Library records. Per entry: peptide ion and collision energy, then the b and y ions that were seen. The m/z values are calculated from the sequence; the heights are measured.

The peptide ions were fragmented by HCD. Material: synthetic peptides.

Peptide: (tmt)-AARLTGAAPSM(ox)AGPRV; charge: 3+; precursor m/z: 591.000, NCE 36
118.0863	3	y1
264.6764	57	b3²⁺
301.2073	10	b1
321.2184	7	b4²⁺
371.2401	14	y3
371.7423	11	b5²⁺
372.2444	12	b2
400.2530	15	b6²⁺
415.7131	54	y8²⁺
428.2616	33	y4
435.7716	40	b7²⁺
451.2317	12	y9²⁺
471.2901	100	b8²⁺
499.2987	47	y5
519.8165	15	b9²⁺
563.3325	85	b10²⁺
636.8502	45	b11²⁺
646.3341	8	y6
672.3688	21	b12²⁺
700.8795	40	b13²⁺
733.3661	15	y7
749.4059	11	b14²⁺
830.4189	40	y8
870.5359	9	b7
901.4560	7	y9
941.5730	23	b8
1029.5146	5	y11
1130.5623	3	y12

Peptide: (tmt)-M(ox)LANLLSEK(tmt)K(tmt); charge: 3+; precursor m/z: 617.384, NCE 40
367.2704	50	y2²⁺
376.2757	100	y1
377.2056	28	b1
431.7917	27	y3²⁺
475.3078	51	y4²⁺
490.2897	14	b2
531.8498	42	y5²⁺
561.3268	10	b3
588.3918	21	y6²⁺
645.4133	42	y7²⁺
675.3697	23	b4
680.9318	85	y8²⁺
733.5336	28	y2
737.4739	66	y9²⁺
788.4538	11	b5
862.5762	18	y3
949.6083	95	y4
1062.6923	43	y5
1175.7764	12	y6
1289.8193	19	y7
1360.8564	6	y8

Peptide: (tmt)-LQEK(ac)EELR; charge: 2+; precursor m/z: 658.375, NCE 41
175.1190	100	y1
288.2030	81	y2
343.2543	36	b1
417.2456	19	y3
450.2554	2	b5²⁺
471.3128	28	b2
546.2882	3	y4
600.3555	27	b3
716.3937	14	y5
770.4610	15	b4
845.4363	4	y6
899.5035	14	b5
973.4949	5	y7
1028.5461	5	b6

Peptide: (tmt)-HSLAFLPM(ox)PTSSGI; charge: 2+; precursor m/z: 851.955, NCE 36
132.1019	2	y1
189.1234	10	y2
276.1554	4	y3
363.1874	7	y4
367.2291	18	b1
454.2611	17	b2
464.2351	3	y5
498.2974	6	b7²⁺
561.2878	48	y6
567.3452	23	b3
571.8151	2	b8²⁺
638.3823	62	b4
785.4507	100	b5
805.3760	8	y8
898.5348	82	b6
995.5876	5	b7
1142.6229	10	b8

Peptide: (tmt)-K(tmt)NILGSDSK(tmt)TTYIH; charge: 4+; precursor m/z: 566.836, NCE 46
156.0768	100	y1
269.1608	6	y2
294.2177	5	b1²⁺
351.2392	24	b2²⁺
407.7812	26	b3²⁺
464.3232	13	b4²⁺
492.8340	9	b5²⁺
536.3500	3	b6²⁺
544.3414	12	b9³⁺
578.0239	8	b10³⁺
587.4281	3	b1
593.8635	18	b7²⁺
611.7065	3	b11³⁺
637.3795	4	b8²⁺
701.4710	4	b2
814.5551	3	b3
816.0084	1	b9²⁺
927.6392	2	b4
1186.7196	3	b7
1273.7516	1	b8

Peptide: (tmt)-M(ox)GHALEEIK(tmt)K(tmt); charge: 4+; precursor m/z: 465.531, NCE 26
286.1466	49	b3²⁺
321.6652	43	b4²⁺
367.2704	11	y2²⁺
376.2757	6	y1
378.2072	14	b5²⁺
406.6005	3	y6³⁺
423.8125	14	y3²⁺
430.2795	1	y7³⁺
434.2271	2	b2
442.7285	7	b6²⁺
488.3338	36	y4²⁺
495.2830	3	b9³⁺
552.8551	100	y5²⁺
571.2860	13	b3
609.3971	66	y6²⁺
642.3231	5	b4
644.9156	35	y7²⁺

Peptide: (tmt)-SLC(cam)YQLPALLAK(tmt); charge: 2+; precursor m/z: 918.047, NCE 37
317.2022	26	b1
376.2757	39	y1
430.2863	21	b2
447.3128	37	y2
560.3969	25	y3
590.3170	36	b3
673.4810	14	y4
744.5181	6	y5
753.3802	27	b4
841.5709	100	y6
881.4388	90	b5
954.6549	19	y7
994.5229	55	b6
1082.7135	7	y8
1091.5757	2	b7
1162.6128	11	b8
1245.7769	6	y9
1275.6969	8	b9
1388.7809	6	b10
1405.8075	5	y10
1459.8180	3	b11
1518.8915	2	y11

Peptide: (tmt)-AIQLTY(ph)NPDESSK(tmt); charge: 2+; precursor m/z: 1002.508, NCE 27
301.2073	61	b1
376.2757	33	y1
414.2914	100	b2
463.3078	27	y2
542.3500	88	b3
550.3398	48	y3
655.4340	55	b4
679.3824	86	y4
756.4817	25	b5
794.4093	4	y5
891.4621	65	y6
999.5114	28	b6
1005.5050	35	y7
1113.5543	39	b7
1248.5347	15	y8
1325.6340	29	b9
1349.5824	21	y9
1454.6766	9	b10
1462.6664	19	y10
1590.7250	7	y11
1703.8091	6	y12

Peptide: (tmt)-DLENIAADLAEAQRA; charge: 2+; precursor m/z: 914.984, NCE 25
246.1561	4	y2
345.1971	45	b1
374.2146	5	y3
445.2518	38	y4
458.2812	19	b2
574.2944	6	y5
587.3238	35	b3
645.3315	9	y6
701.3668	19	b4
758.4155	100	y7
814.4508	42	b5
870.4599	23	b14²⁺
873.4424	15	y8
885.4879	26	b6
944.4796	15	y9
956.5250	10	b7
1015.5167	26	y10
1071.5520	62	b8
1184.6360	5	b9
1242.6437	16	y12
1255.6731	8	b10
1371.6863	5	y13
1384.7157	14	b11
1484.7704	13	y14

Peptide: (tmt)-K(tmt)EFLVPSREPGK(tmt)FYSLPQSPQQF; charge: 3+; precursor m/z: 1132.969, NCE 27
294.1448	29	y2
422.2034	5	y3
519.2562	92	y4
538.3494	13	b5²⁺
587.4281	9	b1
606.2882	30	y5
708.4424	9	b8²⁺
716.4707	10	b2
772.9637	34	b9²⁺
831.3995	98	y7
944.4836	12	y8
976.6232	10	b4
1028.6298	9	b12²⁺
1031.5156	7	y9
1075.6915	19	b5
1161.6077	26	y18²⁺
1183.6956	19	b14²⁺
1227.2117	21	b15²⁺
1283.7537	100	b16²⁺
1396.3093	35	b18²⁺
1439.8253	42	b19²⁺
1552.3810	9	b21²⁺